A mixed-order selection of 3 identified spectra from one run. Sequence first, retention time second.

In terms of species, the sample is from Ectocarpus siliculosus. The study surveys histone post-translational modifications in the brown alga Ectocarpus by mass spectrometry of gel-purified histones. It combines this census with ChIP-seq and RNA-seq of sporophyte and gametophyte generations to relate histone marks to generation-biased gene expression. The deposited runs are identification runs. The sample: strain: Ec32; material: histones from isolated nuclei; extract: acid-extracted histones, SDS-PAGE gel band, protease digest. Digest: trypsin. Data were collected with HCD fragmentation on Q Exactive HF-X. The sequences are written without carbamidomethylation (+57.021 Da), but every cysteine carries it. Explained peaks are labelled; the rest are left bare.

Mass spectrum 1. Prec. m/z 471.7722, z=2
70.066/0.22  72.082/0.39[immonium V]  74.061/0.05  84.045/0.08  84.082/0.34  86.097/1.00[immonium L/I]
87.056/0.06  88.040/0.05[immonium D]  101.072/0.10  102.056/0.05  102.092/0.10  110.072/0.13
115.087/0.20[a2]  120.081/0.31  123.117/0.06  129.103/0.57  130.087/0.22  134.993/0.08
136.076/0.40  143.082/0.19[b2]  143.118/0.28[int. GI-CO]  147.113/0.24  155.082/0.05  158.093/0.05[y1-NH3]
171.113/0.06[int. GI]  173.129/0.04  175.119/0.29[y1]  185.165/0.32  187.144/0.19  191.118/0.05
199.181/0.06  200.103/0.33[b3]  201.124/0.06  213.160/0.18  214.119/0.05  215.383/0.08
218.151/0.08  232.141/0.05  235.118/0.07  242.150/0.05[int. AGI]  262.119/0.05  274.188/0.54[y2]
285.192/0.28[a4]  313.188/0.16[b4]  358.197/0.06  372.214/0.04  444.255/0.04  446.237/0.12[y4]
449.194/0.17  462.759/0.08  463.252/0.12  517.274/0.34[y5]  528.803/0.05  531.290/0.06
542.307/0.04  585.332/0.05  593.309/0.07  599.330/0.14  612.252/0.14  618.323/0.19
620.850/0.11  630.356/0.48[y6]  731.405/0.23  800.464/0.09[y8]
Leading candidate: AAGIIAGDVR (high)
Retention time: 38.3 min

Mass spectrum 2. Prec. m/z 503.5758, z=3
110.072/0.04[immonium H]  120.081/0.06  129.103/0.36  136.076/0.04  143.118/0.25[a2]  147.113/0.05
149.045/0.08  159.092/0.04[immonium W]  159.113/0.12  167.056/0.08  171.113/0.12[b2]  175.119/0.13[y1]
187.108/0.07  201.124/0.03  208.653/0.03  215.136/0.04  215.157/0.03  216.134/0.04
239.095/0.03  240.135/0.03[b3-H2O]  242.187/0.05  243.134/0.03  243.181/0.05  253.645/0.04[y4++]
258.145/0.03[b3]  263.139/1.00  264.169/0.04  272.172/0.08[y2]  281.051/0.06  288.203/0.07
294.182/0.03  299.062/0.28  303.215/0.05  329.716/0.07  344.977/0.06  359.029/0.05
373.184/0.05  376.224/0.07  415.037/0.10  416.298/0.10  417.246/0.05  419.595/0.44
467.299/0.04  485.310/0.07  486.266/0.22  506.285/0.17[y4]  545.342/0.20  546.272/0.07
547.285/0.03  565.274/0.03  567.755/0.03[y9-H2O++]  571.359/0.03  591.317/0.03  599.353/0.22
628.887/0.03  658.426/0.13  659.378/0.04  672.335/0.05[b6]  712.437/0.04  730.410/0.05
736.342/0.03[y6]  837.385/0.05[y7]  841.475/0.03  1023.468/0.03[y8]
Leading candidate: AVSVEWTDDPHPR (high)
Retention time: 42.1 min

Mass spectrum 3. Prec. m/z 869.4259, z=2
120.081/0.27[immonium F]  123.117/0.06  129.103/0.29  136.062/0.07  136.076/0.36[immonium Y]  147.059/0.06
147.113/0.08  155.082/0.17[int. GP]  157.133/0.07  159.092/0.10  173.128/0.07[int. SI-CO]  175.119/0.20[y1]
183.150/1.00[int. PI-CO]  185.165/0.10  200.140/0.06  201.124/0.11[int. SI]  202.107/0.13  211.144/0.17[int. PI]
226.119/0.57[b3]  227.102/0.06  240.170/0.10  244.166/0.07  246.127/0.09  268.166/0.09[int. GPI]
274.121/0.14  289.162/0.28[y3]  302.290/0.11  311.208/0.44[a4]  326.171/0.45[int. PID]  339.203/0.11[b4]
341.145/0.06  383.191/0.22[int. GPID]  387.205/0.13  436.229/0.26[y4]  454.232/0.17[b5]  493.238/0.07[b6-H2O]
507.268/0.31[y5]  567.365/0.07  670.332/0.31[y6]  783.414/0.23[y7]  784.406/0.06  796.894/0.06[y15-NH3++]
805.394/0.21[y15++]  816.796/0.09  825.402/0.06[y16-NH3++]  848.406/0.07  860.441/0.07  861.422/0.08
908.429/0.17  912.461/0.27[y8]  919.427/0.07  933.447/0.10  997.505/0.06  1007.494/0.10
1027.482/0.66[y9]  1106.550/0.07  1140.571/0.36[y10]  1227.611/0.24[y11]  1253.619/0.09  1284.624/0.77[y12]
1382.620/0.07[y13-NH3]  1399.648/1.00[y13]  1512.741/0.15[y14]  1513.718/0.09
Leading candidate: AGPIDGSIDELYAFGGR (high)
Retention time: 82.7 min